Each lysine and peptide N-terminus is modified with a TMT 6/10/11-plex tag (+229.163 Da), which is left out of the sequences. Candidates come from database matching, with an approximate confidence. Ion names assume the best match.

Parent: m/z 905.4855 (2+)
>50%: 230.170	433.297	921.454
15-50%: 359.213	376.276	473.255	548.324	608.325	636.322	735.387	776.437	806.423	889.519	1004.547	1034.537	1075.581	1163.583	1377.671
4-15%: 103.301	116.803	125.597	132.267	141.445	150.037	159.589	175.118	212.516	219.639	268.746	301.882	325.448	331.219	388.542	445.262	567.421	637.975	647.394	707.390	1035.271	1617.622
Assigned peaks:
y1+ +K: 376.276
y2+ +G: 433.297
y3+ +D: 548.324
y4+ +V: 647.394
y5+ +E: 776.437
y6+ +I: 889.519
y6++: 445.262
y7+ +D: 1004.547
y8+ +A: 1075.581
b1+ +E: 359.213
b2+ +N: 473.255
b3+ +Y: 636.322
b4+ +V: 735.387
b5+ +A: 806.423
b6+ +D: 921.454
b7+ +I: 1034.537
b8+ +E: 1163.583
b10+ +VD: 1377.671
a1+: 331.219
a3+: 608.325
a4+: 707.390
intact tag: 230.170
Potential peptides: {"ENYVADIEVDGK": "firm, 99%"}
Modified residues: only the fixed ones | Molecular formula: C74[13C]8H130N16[15N]2O27 | Theoretical neutral mass: 1808.9562 Da | Mass error: +0.1 ppm | Share of listed intensity explained: 82% | Bonds covered: 11 of 11 | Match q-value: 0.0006

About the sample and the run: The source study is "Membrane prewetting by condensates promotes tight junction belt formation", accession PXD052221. The analysed material came from Canis lupus familiaris. Digestion enzyme: trypsin. The peptides were measured on Orbitrap Fusion Lumos.